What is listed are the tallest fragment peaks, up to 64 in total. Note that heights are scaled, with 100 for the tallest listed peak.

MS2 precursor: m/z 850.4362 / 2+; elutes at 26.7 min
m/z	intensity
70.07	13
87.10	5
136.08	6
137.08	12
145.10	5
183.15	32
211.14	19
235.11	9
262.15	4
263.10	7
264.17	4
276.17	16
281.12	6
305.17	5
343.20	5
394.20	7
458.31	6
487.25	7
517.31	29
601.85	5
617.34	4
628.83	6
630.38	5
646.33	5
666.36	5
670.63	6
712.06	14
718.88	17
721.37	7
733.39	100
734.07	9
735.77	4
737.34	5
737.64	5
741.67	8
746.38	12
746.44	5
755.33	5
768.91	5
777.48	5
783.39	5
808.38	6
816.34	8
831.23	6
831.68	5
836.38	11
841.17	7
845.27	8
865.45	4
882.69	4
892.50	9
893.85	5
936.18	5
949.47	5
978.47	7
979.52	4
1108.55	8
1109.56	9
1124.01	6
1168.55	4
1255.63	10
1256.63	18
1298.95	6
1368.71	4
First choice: YAPIFESDFIQITR (99%)
Formula: C80H118N18O23; Mass error: -2.3 ppm; Share of listed intensity explained: 42%; Bond coverage: 10 of 13; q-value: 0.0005; Protein: Golgi associated RAB2 interactor family member 4 (GARIN4, A0A3Q2H0P7); Position in protein: 42-55; Precursor neutral mass: 1698.858 Da
Marked peaks:
70.07	13	imm P
87.10	5	?
136.08	6	imm Y
137.08	12	?
145.10	5	?
183.15	32	?
211.14	19	?
235.11	9	b2+
262.15	4	?
263.10	7	?
264.17	4	?
276.17	16	y2+
281.12	6	?
305.17	5	?
343.20	5	internal QIT
394.20	7	?
458.31	6	?
487.25	7	internal PIFE
517.31	29	y4+
601.85	5	?
617.34	4	?
628.83	6	?
630.38	5	y5+
646.33	5	?
666.36	5	?
670.63	6	?
712.06	14	?
718.88	17	?
721.37	7	b6+
733.39	100	y12++
734.07	9	?
735.77	4	?
737.34	5	?
737.64	5	?
741.67	8	?
746.38	12	?
746.44	5	?
755.33	5	?
768.91	5	y13++
777.48	5	?
783.39	5	?
808.38	6	b7+
816.34	8	?
831.23	6	?
831.68	5	?
836.38	11	?
841.17	7	?
845.27	8	?
865.45	4	?
882.69	4	?
892.50	9	y7+
893.85	5	?
936.18	5	?
949.47	5	?
978.47	7	?
979.52	4	y8+
1108.55	8	y9+
1109.56	9	y9+ M+1
1124.01	6	?
1168.55	4	?
1255.63	10	y10+
1256.63	18	?
1298.95	6	?
1368.71	4	y11+

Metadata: Material from Equus caballus was analysed. The digestion used trypsin. Frag. method: CID.